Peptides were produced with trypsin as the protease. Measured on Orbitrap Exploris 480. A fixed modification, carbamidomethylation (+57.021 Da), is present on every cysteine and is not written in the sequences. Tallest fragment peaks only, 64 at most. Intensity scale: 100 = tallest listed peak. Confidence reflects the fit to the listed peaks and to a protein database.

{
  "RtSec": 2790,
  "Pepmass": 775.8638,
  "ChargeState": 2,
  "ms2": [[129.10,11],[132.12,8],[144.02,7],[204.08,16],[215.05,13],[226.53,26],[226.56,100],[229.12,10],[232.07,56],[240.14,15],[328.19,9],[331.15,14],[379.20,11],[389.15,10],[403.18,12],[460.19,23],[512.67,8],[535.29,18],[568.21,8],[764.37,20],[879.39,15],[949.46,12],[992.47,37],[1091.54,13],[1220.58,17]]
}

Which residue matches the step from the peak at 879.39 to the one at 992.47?
Delta = 113.08; match: leucine or isoleucine (L/I) (residue mass 113.08).

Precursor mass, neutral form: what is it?
Neutral mass: 1549.713 Da; formula: (m/z − 1.00728) × 2.

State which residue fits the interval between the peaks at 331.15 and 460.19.
The step is 129.04; glutamate (E) has residue mass 129.04 and matches it.

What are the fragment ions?
129.10 [y1-H2O], 204.08 [a2], 229.12 [internal-VE], 232.07 [b2], 328.19 [internal-VEV], 331.15 [b3], 379.20 [y3], 460.19 [b4], 535.29 [y5], 879.39 [y8], 992.47 [y9], 1091.54 [y10], 1220.58 [y11]

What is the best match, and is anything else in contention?
ACVEVIDNDGVMTK (confidence 0.99)

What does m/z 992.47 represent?
Peak m/z 992.47 -> y9: the last 9 residues (IDNDGVMTK), charge 1+.

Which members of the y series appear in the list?
y3, y5, y8, y9, y10 and y11.

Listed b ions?
b2, b3 and b4.

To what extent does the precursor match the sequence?
Calculated m/z: 775.8631; error: +0.9 ppm.